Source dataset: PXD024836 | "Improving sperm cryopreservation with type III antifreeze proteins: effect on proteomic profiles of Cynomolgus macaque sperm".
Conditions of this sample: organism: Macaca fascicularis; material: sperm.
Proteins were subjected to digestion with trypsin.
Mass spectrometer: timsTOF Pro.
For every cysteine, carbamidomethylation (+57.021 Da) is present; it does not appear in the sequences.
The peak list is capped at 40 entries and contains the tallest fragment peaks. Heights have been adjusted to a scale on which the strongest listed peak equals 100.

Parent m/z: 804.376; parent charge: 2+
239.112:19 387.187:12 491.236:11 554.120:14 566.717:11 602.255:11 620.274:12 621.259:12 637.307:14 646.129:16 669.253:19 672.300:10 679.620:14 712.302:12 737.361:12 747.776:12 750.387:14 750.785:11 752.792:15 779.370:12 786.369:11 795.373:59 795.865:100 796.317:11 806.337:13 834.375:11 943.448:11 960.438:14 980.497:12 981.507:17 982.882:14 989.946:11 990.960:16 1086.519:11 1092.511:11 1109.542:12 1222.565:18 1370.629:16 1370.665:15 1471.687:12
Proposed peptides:
1) HTFNETQIEWFR (confidence 75%)
Peak labels: [(239.112, "b2"), (491.236, "y3-NH3"), (620.274, "y4-NH3"), (637.307, "y4"), (712.302, "b6-H2O"), (750.387, "y5"), (795.373, "prec-H2O++"), (795.865, "prec-NH3++"), (1222.565, "y9")]